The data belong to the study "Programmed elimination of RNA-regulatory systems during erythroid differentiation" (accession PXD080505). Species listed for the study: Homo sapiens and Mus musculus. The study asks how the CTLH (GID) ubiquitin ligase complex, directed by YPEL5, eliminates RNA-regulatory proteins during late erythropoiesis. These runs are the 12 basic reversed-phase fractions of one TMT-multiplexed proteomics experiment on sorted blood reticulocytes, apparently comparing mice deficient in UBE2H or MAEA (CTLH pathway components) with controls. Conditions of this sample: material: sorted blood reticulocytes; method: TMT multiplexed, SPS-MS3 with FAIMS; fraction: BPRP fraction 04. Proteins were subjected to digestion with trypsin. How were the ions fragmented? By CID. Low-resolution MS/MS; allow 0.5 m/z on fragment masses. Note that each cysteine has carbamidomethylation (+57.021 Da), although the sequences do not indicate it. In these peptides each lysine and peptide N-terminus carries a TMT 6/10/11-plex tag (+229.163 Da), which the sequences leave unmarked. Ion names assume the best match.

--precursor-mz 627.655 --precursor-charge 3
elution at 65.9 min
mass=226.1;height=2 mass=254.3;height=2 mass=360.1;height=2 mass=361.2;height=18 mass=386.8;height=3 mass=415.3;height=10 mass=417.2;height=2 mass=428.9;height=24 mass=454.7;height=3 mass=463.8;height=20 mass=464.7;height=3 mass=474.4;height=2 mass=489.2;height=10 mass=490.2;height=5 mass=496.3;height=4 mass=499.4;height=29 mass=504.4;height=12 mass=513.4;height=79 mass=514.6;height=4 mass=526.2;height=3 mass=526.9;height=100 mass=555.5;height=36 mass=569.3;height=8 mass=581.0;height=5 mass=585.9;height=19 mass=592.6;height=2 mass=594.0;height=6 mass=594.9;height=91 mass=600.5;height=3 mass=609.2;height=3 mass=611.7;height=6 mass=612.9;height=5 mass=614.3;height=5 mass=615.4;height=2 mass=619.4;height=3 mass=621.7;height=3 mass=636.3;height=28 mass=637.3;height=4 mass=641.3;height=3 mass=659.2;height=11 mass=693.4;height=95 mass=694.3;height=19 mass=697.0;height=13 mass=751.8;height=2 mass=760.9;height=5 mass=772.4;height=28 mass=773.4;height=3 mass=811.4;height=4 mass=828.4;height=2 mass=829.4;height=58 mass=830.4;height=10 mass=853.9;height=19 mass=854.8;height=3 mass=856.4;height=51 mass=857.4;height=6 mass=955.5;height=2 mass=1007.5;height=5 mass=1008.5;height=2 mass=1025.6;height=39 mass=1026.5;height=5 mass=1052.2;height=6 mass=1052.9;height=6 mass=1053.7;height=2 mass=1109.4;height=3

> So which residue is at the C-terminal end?
Arginine (R).

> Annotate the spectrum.
361.2	y2 +WR
489.2	y3 +Q
636.3	y4 +F
693.4	y5 +G
856.4	y6 +Y
428.9	y6^2
955.5	y7 +V
526.9	y8^2 +P
555.5	y9^2 +G
772.4	b5
829.4	b6 +G
415.3	b6^2
463.8	b7^2 +P
1025.6	b8 +V
513.4	b8^2
594.9	b9^2 +Y
697.0	b11^2 +GF
760.9	b12^2 +Q
853.9	b13^2 +W
641.3	b4-H2O
811.4	b6-H2O
454.7	b7-H2O^2
1007.5	b8-H2O
504.4	b8-H2O^2
585.9	b9-H2O^2
637.3	y4+i
694.3	y5+i
773.4	b5+i
830.4	b6+i
857.4	y6+i
1026.5	b8+i

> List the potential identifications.
QEGDLGPVYGFQWR
Estimated confidence: 0.99